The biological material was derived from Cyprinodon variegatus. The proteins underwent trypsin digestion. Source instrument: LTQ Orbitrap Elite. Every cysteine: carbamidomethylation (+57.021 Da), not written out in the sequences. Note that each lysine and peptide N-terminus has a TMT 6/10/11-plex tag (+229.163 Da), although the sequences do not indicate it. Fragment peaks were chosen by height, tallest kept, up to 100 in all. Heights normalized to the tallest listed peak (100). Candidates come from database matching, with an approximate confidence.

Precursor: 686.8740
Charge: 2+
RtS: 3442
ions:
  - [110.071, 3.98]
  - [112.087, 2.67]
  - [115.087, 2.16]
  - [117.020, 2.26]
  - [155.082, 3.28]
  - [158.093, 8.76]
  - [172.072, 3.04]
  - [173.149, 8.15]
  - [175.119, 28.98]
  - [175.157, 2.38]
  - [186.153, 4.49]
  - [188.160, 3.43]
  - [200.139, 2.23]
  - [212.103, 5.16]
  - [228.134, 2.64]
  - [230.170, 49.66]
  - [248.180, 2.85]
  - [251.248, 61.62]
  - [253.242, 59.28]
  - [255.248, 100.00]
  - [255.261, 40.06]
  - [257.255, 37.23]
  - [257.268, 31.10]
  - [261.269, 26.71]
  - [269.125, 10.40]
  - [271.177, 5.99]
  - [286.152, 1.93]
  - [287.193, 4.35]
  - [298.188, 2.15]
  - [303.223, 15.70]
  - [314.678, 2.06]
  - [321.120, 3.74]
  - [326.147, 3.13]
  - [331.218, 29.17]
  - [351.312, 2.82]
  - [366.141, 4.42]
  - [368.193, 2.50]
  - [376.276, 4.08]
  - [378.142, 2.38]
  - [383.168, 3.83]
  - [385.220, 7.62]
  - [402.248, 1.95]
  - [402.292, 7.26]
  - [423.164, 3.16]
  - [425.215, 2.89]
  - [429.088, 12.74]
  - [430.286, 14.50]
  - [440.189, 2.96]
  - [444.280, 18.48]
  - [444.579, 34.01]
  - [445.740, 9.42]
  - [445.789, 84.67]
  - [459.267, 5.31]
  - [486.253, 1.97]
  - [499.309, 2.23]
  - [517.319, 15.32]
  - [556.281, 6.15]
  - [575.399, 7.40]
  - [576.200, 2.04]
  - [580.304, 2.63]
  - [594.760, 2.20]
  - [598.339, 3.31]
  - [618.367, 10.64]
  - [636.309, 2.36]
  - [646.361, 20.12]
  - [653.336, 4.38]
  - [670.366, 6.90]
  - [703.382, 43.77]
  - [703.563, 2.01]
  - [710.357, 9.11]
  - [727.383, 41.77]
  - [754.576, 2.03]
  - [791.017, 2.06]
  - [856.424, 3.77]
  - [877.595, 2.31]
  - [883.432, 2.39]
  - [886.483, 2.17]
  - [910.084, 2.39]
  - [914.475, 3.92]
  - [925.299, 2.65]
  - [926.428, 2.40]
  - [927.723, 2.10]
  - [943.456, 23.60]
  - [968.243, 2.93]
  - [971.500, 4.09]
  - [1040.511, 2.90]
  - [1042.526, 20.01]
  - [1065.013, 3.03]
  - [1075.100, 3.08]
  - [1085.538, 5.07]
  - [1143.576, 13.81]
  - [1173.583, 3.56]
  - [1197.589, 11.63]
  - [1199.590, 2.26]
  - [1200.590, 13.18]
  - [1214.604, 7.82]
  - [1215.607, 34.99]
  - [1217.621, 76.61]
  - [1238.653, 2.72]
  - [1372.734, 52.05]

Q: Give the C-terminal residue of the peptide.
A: Residue: arginine (R).

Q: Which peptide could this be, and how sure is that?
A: TVSEGPNGNLR - 0.99

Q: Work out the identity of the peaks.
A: {"y1": 175.119, "y3": 402.248, "y4": 459.267, "y6": 670.366, "y7": 727.383, "y8": 856.424, "y9": 943.456, "y10": 1042.526, "b1": 331.218, "b2": 430.286, "b3": 517.319, "b4": 646.361, "b5": 703.382, "b7": 914.475, "b8": 971.500, "b9": 1085.538, "y1-NH3": 158.093, "y2-NH3": 271.177, "y3-NH3": 385.220, "y5-NH3": 556.281, "y6-NH3": 653.336, "y7-NH3": 710.357, "y9-NH3": 926.428, "b3-H2O": 499.309, "a1": 303.223, "a2": 402.292, "a4": 618.367, "a7": 886.483, "prec": 1372.734, "int GPN": 269.125, "int GPNG": 326.147, "int PNGN": 383.168, "immonium R-NH3": 112.087, "tag ion": 230.170}

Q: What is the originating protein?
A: Saccharopine dehydrogenase-like oxidoreductase (A0A3Q2GFU3), residues 34 to 44.

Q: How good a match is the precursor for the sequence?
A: A theoretical m/z of 686.8727 puts the error at +1.8 ppm.